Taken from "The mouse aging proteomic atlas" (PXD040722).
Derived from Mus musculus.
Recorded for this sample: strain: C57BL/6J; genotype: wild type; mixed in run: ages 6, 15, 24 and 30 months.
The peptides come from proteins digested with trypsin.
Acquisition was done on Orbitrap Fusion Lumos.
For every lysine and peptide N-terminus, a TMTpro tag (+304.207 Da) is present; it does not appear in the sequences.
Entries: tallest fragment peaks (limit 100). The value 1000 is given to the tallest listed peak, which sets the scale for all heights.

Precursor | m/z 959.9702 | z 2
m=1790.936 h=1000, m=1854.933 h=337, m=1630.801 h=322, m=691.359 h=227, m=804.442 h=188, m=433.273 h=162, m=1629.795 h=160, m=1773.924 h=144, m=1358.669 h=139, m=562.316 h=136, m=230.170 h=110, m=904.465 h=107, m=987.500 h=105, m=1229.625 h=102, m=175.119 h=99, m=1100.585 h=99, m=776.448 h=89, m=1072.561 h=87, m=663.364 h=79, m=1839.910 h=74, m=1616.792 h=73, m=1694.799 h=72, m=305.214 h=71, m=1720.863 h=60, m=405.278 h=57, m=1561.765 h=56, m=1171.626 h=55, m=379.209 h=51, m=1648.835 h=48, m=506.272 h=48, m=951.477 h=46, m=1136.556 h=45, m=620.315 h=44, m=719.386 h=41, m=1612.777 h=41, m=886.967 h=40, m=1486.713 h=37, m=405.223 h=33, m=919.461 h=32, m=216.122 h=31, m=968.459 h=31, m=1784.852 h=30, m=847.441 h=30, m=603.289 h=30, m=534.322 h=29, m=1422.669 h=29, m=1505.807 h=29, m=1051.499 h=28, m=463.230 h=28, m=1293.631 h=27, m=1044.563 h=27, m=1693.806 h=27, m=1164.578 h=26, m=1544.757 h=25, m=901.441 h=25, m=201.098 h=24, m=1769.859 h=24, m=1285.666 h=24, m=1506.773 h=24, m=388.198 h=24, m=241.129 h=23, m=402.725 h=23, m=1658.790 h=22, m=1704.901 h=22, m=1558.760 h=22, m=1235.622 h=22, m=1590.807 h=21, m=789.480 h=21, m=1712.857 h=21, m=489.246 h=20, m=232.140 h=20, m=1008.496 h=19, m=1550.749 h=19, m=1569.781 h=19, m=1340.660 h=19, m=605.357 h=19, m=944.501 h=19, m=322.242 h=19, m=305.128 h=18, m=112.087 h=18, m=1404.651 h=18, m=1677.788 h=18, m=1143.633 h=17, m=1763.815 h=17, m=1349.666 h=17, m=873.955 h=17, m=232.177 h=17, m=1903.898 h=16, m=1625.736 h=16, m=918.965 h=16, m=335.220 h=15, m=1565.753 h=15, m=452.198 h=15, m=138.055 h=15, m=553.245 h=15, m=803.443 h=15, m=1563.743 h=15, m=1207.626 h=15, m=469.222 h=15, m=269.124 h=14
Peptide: QEELM[Oxidation]GQVNTFM[Oxidation]R [confident, 99%]
Calculated monoisotopic mass: 1917.9249 Da
Matched intensity: 33%
Bond coverage: 11 of 12
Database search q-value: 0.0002
Stretches of unproven order: F11-M12
Peak assignments:
* 691.36 = b(3)+
* 804.44 = b(4)+
* 433.27 = b(1)+
* 562.32 = b(2)+
* 904.47 = y(8)-CH4SO+
* 175.12 = y(1)+
* 776.45 = a(4)+
* 1072.56 = b(7)-CH4SO+
* 663.36 = a(3)+
* 305.21 = tag ion
* 405.28 = a(1)+
* 1171.63 = b(8)-CH4SO+
* 506.27 = y(4)-CH4SO+
* 951.48 = b(5)+
* 1136.56 = b(7)+
* 620.32 = y(5)-CH4SO+
* 719.39 = y(6)-CH4SO+
* 405.22 = y(3)-CH4SO+
* 968.46 = y(8)+
* 847.44 = y(7)-CH4SO+
* 534.32 = a(2)+
* 1422.67 = y(12)-CH4SO+
* 1051.50 = y(9)-CH4SO+
* 1293.63 = y(11)-CH4SO+
* 1164.58 = y(10)-CH4SO+
* 1285.67 = b(9)-CH4SO+
* 1235.62 = b(8)+
* 1008.50 = b(6)+
* 944.50 = b(6)-CH4SO+
* 305.13 = y(2)-NH3+
* 112.09 = imm R-NH3
* 1349.67 = b(9)+
* 452.20 = y(3)-NH3+
* 553.25 = y(4)-NH3+
* 1207.63 = a(8)+
* 469.22 = y(3)+